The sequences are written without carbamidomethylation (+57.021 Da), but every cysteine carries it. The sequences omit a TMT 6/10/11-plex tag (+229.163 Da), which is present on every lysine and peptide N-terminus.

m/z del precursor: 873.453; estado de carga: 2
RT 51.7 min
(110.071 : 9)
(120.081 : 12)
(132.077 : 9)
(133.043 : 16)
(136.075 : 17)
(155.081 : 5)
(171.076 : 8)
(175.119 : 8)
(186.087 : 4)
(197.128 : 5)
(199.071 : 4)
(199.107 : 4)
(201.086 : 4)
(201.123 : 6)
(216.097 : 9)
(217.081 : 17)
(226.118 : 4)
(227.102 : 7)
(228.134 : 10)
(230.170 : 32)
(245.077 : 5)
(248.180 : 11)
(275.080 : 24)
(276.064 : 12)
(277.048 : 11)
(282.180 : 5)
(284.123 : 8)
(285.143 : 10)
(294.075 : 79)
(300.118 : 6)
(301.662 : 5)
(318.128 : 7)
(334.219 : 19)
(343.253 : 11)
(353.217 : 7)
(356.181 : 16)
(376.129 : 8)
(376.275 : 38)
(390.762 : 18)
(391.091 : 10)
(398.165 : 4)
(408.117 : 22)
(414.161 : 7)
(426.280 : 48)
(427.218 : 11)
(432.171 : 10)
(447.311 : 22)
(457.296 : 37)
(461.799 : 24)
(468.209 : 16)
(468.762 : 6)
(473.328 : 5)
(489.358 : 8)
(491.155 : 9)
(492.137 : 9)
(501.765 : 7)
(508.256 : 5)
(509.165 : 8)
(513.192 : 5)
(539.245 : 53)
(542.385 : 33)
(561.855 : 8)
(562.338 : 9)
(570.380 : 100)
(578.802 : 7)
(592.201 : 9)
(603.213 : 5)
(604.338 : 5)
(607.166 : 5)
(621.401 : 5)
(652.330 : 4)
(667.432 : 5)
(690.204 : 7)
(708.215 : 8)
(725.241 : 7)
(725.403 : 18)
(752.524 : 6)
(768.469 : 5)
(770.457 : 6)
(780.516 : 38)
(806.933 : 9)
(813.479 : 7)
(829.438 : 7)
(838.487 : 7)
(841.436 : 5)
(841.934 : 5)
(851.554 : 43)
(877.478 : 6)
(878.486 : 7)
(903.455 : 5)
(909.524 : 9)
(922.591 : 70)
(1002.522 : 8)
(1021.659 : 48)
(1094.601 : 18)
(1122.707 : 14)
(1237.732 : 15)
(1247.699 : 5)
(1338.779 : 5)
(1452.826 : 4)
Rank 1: LNIPIAAVTDTNCD
Estimated confidence: 99%
Other contenders: -
PTMs: only the fixed ones | Elemental formula: C71[13C]4H125N18[15N]O26S | Theoretical neutral mass: 1744.8868 Da | Cleavages seen: 12 of 13 | Neutral mass: 1744.891 Da | Order not shown by the fragments: C13-D14
What each peak is: 570.38 b3, 294.08 y2, 922.59 b7, 1021.66 b8, 851.55 b6, 780.52 b5, 457.30 b2, 542.39 a3, 230.17 cleaved tag, 275.08 internal NC, 408.12 y3, 217.08 internal TD, 133.04 imm(C(cam)), 1237.73 b10, 1122.71 b9, 276.06 y2-H2O, 343.25 b1, 391.09 y3-NH3, 228.13 internal NI, 432.17 internal TDTN, 492.14 y4-NH3, 216.10 internal TN, 491.16 y4-H2O, 708.22 y6-NH3, 376.13 internal TNC, 509.17 y4, 353.22 internal PIAA, 725.24 y6, 318.13 internal TDT, 752.52 a5, 300.12 internal TDT-H2O, 201.12 internal VT, 282.18 internal PIA, 1338.78 b11, 667.43 b4, 607.17 y5-NH3, 1452.83 b12, 199.07 internal TD-H2O

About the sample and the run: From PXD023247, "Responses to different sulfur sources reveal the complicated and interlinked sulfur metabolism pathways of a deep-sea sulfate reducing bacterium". Sample from Oceanidesulfovibrio marinus. Sample conditions: run type: fraction series; strain: CS1; material: cells. Protease for the digest: trypsin. The measurements used Q Exactive Plus as the mass spectrometer and HCD for fragmentation.